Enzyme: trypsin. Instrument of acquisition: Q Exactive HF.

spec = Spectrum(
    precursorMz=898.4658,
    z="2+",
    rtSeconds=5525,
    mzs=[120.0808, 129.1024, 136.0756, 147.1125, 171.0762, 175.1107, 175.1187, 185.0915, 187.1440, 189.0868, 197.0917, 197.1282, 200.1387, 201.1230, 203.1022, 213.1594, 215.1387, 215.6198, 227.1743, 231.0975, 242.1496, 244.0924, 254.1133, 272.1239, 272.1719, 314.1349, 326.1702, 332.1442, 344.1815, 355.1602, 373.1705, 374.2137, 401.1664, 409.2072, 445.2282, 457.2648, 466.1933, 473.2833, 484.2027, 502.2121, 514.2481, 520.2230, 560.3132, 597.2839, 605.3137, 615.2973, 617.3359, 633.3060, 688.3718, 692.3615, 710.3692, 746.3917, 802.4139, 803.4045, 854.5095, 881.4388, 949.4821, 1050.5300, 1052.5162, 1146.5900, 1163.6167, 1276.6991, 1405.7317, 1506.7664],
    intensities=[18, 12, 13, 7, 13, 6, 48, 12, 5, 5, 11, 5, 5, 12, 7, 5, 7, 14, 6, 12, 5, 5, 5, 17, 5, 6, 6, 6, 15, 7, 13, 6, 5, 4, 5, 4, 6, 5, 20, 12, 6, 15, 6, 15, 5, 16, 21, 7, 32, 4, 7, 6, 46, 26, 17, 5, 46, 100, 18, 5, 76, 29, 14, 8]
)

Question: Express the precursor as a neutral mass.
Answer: 1794.917 Da, i.e. (m/z − 1.00728) × 2.

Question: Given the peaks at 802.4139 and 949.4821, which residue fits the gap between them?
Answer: Between the peaks lies a gap of 147.0682, matching phenylalanine (F), for which the residue mass is 147.0684.

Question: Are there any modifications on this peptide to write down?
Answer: No, none.

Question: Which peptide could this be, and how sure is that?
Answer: TSTTELLTFNAGSVAQR - 0.99

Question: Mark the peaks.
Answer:
175.1187	y1 +R
374.2137	y3 +AQ
473.2833	y4 +V
560.3132	y5 +S
617.3359	y6 +G
688.3718	y7 +A
802.4139	y8 +N
949.4821	y9 +F
1050.5300	y10 +T
1163.6167	y11 +L
1276.6991	y12 +L
1405.7317	y13 +E
189.0868	b2 +TS
520.2230	b5 +TTE
633.3060	b6 +L
746.3917	b7 +L
1146.5900	y11-NH3
171.0762	b2-H2O
272.1239	b3-H2O
373.1705	b4-H2O
502.2121	b5-H2O
615.2973	b6-H2O
605.3137	a6
185.0915	int TT-H2O
187.1440	int LT-CO
197.1282	int LT-H2O
203.1022	int TT
215.1387	int LT
227.1743	int LL
231.0975	int TE
314.1349	int TTE-H2O
326.1702	int TEL-H2O
332.1442	int TTE
344.1815	int TEL
445.2282	int TTEL
457.2648	int TELL
120.0808	imm F

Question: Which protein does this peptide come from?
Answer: Uncharacterized protein (AWC38_SpisGene19252, A0A2B4RH34), residues 44 to 60.

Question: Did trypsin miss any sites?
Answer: Zero missed sites.